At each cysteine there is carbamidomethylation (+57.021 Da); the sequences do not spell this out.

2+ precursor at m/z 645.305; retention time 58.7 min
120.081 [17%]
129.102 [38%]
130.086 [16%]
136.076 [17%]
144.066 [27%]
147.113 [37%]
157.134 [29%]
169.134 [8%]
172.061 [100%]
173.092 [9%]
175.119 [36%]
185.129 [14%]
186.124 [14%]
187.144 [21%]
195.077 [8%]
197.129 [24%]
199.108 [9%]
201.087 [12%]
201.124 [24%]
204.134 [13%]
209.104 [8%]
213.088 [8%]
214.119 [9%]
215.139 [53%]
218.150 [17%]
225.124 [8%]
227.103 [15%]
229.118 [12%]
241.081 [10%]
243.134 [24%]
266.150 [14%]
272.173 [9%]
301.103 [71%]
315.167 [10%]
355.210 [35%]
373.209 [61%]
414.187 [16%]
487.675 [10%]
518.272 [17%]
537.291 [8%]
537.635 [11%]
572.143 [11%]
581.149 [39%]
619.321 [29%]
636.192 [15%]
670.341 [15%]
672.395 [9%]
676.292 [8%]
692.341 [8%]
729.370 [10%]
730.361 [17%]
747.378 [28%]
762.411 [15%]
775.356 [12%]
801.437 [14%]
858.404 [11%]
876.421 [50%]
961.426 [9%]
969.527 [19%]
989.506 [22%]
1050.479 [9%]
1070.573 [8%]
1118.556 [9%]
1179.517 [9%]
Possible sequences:
1) (+42.01)-EELEQTYHAK [0.90]
Modifications: acetylation on the N-terminus
Monoisotopic mass: 1288.5935 Da
Cleavages seen: 9 of 9
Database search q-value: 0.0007
Protein: Lamin-B1 (LMNB1, P20700)
Position in protein: 262-271
Order not shown by the fragments: none
Fragment assignments:
147.11	y1
218.15	y2
355.21	y3
518.27	y4
619.32	y5
747.38	y6
876.42	y7
989.51	y8
1118.56	y9
172.06	b1
301.10	b2
414.19	b3
129.10	y1-H2O
130.09	y1-NH3
201.12	y2-NH3
729.37	y6-H2O
858.40	y7-H2O
144.07	a1
209.10	int(HA)
215.14	int(EL-CO)
225.12	int(EL-H2O)
243.13	int(EL)
136.08	immonium Y

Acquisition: Sample from Homo sapiens. Proteins were digested with trypsin. Which instrument and fragmentation? Q Exactive HF and HCD.